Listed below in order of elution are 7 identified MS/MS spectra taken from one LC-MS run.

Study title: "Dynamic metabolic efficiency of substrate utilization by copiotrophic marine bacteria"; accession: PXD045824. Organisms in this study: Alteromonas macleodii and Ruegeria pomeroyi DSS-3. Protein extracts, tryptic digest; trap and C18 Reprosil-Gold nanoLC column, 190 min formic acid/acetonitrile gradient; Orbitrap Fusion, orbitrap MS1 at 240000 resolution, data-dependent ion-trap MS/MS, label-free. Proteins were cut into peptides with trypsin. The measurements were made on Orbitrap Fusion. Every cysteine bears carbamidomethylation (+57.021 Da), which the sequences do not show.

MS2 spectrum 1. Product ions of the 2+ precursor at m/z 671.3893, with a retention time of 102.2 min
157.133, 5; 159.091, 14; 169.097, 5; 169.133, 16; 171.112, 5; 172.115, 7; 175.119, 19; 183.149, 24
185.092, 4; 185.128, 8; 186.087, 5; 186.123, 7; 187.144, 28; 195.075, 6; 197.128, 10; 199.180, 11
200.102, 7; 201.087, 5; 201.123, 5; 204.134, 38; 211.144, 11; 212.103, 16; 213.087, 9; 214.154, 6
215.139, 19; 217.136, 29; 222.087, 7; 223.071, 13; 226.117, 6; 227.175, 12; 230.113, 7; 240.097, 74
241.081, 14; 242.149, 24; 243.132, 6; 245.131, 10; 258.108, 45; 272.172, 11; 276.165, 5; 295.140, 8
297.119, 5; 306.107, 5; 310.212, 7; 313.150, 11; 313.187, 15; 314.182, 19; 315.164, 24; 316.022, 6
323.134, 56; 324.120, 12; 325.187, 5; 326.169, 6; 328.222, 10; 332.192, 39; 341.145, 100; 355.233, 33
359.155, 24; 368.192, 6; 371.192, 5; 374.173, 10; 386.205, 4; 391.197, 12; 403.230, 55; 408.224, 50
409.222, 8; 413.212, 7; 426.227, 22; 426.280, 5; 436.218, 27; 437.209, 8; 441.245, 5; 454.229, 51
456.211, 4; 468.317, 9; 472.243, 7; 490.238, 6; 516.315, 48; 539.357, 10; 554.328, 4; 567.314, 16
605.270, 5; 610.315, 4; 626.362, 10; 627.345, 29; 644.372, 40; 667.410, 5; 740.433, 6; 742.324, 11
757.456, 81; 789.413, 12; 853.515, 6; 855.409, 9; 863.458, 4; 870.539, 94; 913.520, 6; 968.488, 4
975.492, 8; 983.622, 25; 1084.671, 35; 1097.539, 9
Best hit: EQTILLQLAQGK (prob. 99%)
Explained intensity: 64%
Protein match: DNA-binding response regulator, LuxR family (SPO2575, Q5LQB7)
Observed mass: 1340.764 Da
Residues the ladder does not order: E1-Q2, G11-K12
What each peak is:
204.134  y2
332.192  y3
403.230  y4
516.315  y5
644.372  y6
757.456  y7
870.539  y8
983.622  y9
1084.671  y10
258.108  b2
359.155  b3
472.243  b4
186.123  y2-18
314.182  y3-18
315.164  y3-17
386.205  y4-17
627.345  y6-17
740.433  y7-17
853.515  y8-17
240.097  b2-18
241.081  b2-17
341.145  b3-18
454.229  b4-18
567.314  b5-18
230.113  a2
157.133  int(LA-28)
185.128  int(LA)
186.087  int(QG)
187.144  int(TI-28)
197.128  int(TI-18)
199.180  int(IL-28)
200.102  int(AQ)
214.154  int(LQ-28)
215.139  int(TI)
227.175  int(IL)
242.149  int(LQ)
310.212  int(TIL-18)
313.187  int(QLA)
328.222  int(TIL)
355.233  int(LLQ)
441.245  int(QLAQ)
468.317  int(ILLQ)

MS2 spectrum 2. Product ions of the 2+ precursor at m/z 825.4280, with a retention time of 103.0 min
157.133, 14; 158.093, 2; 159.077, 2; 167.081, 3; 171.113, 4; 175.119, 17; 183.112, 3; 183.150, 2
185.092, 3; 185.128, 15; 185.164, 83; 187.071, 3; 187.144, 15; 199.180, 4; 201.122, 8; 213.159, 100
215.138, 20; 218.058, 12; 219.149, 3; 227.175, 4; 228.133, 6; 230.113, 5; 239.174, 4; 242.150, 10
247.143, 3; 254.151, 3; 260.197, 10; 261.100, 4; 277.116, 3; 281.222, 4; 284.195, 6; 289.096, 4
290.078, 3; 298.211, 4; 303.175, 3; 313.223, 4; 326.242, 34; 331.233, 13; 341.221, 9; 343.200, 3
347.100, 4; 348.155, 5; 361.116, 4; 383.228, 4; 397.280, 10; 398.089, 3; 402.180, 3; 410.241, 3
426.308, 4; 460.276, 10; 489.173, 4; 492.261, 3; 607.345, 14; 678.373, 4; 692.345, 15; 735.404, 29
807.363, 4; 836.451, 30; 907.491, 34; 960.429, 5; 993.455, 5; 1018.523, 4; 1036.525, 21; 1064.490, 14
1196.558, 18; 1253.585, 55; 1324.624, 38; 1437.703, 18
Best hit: VILAGCEATGAFEALK (prob. 99%)
Explained intensity: 77%
Protein match: Phosphate ABC transporter, periplasmic phosphate-binding protein (pstS, Q5LS22)
Observed mass: 1648.841 Da
Residues the ladder does not order: V1-I2, L15-K16
What each peak is:
260.197  y2
331.233  y3
460.276  y4
607.345  y5
678.373  y6
735.404  y7
836.451  y8
907.491  y9
1036.525  y10
1196.558  y11
1253.585  y12
1324.624  y13
1437.703  y14
213.159  b2
326.242  b3
397.280  b4
313.223  y3-18
1018.523  y10-18
185.164  a2
157.133  int(LA-28)
159.077  int(TG)
185.128  int(LA)
199.180  int(IL-28)
218.058  int(GC)
227.175  int(IL)
230.113  int(ATG)
242.150  int(LAG)
277.116  int(FE)
289.096  int(AGC)
290.078  int(CE)
298.211  int(ILA)
347.100  int(GCE)
348.155  int(AFE)
361.116  int(CEA)
402.180  int(LAGC)

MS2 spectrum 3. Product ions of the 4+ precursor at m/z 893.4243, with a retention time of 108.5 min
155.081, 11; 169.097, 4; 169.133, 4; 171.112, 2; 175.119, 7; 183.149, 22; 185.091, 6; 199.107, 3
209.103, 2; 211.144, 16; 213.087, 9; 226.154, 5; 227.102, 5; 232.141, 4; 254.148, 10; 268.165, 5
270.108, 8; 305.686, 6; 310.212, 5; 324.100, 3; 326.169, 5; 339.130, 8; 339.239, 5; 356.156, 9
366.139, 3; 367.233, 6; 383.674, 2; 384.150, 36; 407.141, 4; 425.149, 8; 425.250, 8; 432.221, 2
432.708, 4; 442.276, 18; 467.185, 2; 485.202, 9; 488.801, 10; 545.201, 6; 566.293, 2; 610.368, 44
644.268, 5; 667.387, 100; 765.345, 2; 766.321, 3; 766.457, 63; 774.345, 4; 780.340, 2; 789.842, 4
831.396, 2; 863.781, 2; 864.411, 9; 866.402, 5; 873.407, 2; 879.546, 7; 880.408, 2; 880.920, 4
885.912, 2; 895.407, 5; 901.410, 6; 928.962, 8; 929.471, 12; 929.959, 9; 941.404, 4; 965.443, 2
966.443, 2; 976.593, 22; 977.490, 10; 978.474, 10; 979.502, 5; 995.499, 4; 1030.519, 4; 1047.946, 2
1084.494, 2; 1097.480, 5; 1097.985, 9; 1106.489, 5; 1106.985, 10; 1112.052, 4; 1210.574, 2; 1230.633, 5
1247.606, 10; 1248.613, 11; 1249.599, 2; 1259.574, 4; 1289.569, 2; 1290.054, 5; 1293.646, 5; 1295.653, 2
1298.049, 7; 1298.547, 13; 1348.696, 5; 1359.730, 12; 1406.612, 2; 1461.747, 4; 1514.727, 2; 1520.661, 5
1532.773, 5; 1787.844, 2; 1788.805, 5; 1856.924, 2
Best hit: VPSCAESGLKDDFNGPICYTPDGNPLVGPAPGLR (prob. 90%)
Explained intensity: 68%
Protein match: Aminomethyl transferase family protein (SPO0635, Q5LVR5)
Observed mass: 3569.668 Da
Residues the ladder does not order: V1-E6, S7-L9, K10-D12, G15-I17, C18-T20, P21-N24, P29-A30, P31-L33
What each peak is:
175.119  y1
442.276  y4
610.368  y6
305.686  y6^2
667.387  y7
766.457  y8
879.546  y9
976.593  y10
488.801  y10^2
1359.730  y14
644.268  b6
901.410  b9
1259.574  b12
1406.612  b13
1520.661  b14
1787.844  b17
1106.489  b20^2
1298.049  b24^2
425.250  y4-17
780.340  b15-18^2
885.912  b17-17^2
965.443  b18-18^2
1097.480  b20-18^2
1097.985  b20-17^2
169.133  a2
873.407  a9
155.081  int(GP)
169.097  int(PA)
171.112  int(GL)
183.149  int(PI-28)
185.091  int(PS)
199.107  int(TP)
211.144  int(PI)
213.087  int(PD)
254.148  int(VGP)
268.165  int(GPI)
270.108  int(PDG)
310.212  int(PLV)
324.100  int(CY)
367.233  int(PLVG)
384.150  int(PDGN)
407.141  int(CYT-18)
425.149  int(CYT)
545.201  int(PSCAE)
1106.985  b20^2 M+1
1298.547  b24^2 M+1
Likely interfering peptide: HGHVNYGVIPGVIYTTPEVANVGATEESLKAEGR, 4+, precursor 891.95. Ions: y2 232.141, y4 432.221, b7 765.345, b8 864.411, b9 977.490, b12 1230.633, y18 1856.924

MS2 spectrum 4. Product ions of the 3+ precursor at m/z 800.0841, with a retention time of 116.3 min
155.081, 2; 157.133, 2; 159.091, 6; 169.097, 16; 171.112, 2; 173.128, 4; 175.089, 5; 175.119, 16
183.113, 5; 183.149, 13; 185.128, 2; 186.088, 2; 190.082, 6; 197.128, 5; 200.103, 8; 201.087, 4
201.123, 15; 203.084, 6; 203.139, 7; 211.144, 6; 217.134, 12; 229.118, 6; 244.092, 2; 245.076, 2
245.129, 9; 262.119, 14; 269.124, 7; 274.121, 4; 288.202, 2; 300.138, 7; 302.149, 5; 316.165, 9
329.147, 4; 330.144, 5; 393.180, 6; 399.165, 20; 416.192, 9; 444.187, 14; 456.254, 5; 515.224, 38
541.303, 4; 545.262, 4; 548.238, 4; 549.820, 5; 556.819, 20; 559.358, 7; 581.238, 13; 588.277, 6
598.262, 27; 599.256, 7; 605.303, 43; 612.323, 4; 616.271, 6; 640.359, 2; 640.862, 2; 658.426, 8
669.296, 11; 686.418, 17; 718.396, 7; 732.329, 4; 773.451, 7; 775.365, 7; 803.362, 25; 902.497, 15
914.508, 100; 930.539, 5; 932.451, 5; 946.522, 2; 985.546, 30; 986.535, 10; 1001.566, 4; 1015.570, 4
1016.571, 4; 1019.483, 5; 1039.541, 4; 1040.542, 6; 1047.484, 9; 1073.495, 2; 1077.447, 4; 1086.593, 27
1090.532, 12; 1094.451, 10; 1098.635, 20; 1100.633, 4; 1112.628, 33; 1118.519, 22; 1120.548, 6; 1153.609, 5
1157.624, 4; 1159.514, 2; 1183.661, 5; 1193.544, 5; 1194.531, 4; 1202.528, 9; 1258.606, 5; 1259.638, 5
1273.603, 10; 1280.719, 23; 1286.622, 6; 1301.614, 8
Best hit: RSGNESTAPFAPAPIEDVVTAIR (prob. 99%)
Explained intensity: 26%
Protein match: Aminotransferase family protein (SPO1370, Q5LTP3)
Observed mass: 2397.230 Da
Residues the ladder does not order: R1-T7, P9-F10, V19-A21
What each peak is:
175.119  y1
288.202  y2
559.358  y5
658.426  y6
773.451  y7
902.497  y8
1015.570  y9
1112.628  y10
556.819  y10^2
1183.661  y11
1280.719  y12
640.862  y12^2
732.329  b7
803.362  b8
1047.484  b10
1118.519  b11
1286.622  b13
1040.542  y20-18^2
393.180  b8-18^2
775.365  a8
1019.483  a10
1090.532  a11
316.165  int(APF)
1016.571  y9 M+1

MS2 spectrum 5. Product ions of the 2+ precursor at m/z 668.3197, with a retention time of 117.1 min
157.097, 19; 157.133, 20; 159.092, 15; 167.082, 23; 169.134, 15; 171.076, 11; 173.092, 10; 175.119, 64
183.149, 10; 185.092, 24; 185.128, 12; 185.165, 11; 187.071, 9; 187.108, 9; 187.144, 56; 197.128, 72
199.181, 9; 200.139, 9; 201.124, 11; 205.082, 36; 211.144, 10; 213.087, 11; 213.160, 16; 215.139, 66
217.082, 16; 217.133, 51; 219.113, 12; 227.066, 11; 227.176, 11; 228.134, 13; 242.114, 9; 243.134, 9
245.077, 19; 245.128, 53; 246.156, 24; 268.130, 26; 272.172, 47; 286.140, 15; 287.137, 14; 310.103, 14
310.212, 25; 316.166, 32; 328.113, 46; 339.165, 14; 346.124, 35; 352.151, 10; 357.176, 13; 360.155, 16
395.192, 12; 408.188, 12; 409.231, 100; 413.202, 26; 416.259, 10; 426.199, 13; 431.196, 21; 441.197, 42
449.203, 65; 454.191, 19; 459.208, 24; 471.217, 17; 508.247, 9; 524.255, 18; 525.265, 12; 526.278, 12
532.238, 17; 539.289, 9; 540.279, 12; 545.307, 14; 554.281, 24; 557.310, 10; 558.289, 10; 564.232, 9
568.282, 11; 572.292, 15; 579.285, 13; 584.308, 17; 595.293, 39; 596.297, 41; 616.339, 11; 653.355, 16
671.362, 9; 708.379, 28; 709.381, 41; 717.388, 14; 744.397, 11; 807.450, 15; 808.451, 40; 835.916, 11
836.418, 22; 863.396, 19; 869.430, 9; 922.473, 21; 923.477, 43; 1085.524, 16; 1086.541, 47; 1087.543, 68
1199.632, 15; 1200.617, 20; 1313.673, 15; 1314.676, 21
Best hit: EDTILVTDPFAD (prob. 99%)
Explained intensity: 19%
Protein match: Adenylosuccinate synthetase (purA, Q5LTU4)
Observed mass: 1334.625 Da
Residues the ladder does not order: E1-D2, A11-D12
What each peak is:
205.082  y2
352.151  y3
449.203  y4
564.232  y5
245.077  b2
346.124  b3
459.208  b4
572.292  b5
671.362  b6
187.071  y2-18
431.196  y4-18
227.066  b2-18
328.113  b3-18
441.197  b4-18
554.281  b5-18
653.355  b6-18
869.430  b8-18
217.082  a2
Likely interfering peptide: AITSANQLELLQTAEAVAR, 3+, precursor 667.03. Ions: y1 175.119, b2 185.128, y2 246.156, y4 416.259, y5 545.307, b6 558.289, y6 616.339, y7 717.388

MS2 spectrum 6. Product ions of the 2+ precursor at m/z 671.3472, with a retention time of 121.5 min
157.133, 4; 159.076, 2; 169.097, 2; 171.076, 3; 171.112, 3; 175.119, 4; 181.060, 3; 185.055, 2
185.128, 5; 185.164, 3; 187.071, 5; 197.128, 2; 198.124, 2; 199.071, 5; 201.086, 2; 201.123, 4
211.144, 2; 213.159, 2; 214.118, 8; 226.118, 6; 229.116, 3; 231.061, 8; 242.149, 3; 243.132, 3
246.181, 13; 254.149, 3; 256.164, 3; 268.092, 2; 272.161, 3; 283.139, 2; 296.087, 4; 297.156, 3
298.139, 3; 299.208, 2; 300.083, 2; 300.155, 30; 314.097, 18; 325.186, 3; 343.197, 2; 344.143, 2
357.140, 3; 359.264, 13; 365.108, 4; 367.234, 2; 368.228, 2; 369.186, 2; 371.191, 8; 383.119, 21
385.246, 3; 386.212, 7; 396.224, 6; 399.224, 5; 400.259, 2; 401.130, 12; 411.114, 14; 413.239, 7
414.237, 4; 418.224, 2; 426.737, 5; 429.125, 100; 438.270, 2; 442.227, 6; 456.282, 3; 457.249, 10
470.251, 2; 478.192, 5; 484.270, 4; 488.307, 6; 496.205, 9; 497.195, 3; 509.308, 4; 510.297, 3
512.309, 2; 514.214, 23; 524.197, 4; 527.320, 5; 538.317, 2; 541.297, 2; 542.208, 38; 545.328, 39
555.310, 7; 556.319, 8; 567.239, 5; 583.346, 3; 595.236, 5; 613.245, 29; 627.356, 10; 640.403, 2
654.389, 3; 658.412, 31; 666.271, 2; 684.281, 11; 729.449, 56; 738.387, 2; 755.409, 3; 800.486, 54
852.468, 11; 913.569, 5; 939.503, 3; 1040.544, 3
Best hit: [-17.0265]-QSDDLAALGELVK (prob. 99%)
Explained intensity: 72%
Protein match: Isocitrate dehydrogenase [NADP] (icd, Q5LKR6)
Observed mass: 1340.680 Da
Residues the ladder does not order: Q1-S2, V12-K13
What each peak is:
246.181  y2
359.264  y3
488.307  y4
545.328  y5
658.412  y6
729.449  y7
800.486  y8
913.569  y9
199.071  b2
314.097  b3
429.125  b4
542.208  b5
613.245  b6
684.281  b7
527.320  y5-18
640.403  y6-18
181.060  b2-18
296.087  b3-18
411.114  b4-18
524.197  b5-18
595.236  b6-18
666.271  b7-18
171.076  a2
401.130  a4
514.214  a5
157.133  int(LA-28)
159.076  int(GE-28)
171.112  int(LG)
185.128  int(LA)
185.164  int(LV-28)
187.071  int(GE)
201.123  int(DL-28)
213.159  int(LV)
229.116  int(DL)
231.061  int(DD)
242.149  int(ALG)
243.132  int(EL)
256.164  int(LAA)
300.155  int(DLA)
344.143  int(DDL)
371.191  int(DLAA)
399.224  int(GELV)
413.239  int(LGEL)
Likely interfering peptide: AAALSILAEMTSPQAVAPNR, 3+, precursor 671.03. Ions: y1 175.119, b3 214.118, y3 386.212, b5 414.237, y4 457.249, y5 556.319, y6 627.356, y7 755.409, y8 852.468, y9 939.503, y10 1040.544

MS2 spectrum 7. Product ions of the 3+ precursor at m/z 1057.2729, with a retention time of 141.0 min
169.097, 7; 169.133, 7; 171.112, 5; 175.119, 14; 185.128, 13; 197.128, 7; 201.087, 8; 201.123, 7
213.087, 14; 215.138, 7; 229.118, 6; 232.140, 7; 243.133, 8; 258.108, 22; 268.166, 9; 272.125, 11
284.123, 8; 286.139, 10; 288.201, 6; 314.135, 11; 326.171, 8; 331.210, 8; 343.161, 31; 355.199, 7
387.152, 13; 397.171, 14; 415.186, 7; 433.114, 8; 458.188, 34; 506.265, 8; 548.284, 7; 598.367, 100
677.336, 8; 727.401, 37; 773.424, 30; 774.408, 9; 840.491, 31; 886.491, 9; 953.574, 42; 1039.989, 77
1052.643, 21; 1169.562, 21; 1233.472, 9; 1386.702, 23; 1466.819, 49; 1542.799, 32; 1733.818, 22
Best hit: LSLPVGTLITGPAILEQPDTTVLIEPGLVGR (prob. 90%)
Explained intensity: 41%
Protein match: Hydantoin utilization protein A (hyuA, Q5LTE2)
Observed mass: 3168.797 Da
Residues the ladder does not order: L1-S2, L3-G11, P12-Q17, P18-V22, P26-L28
What each peak is:
175.119  y1
232.140  y2
331.210  y3
598.367  y6
727.401  y7
840.491  y8
953.574  y9
1466.819  y14
201.123  b2
1052.643  b11
355.199  y7-18^2
268.166  int(PGL)
284.123  int(EPG)
314.135  int(PDT)
Likely interfering peptide: DAAEAIGVEIEELPAVIDMK, 2+, precursor 1057.04. Ions: b3 258.108, b4 387.152, b5 458.188, y4 506.265, y7 773.424, y14 1542.799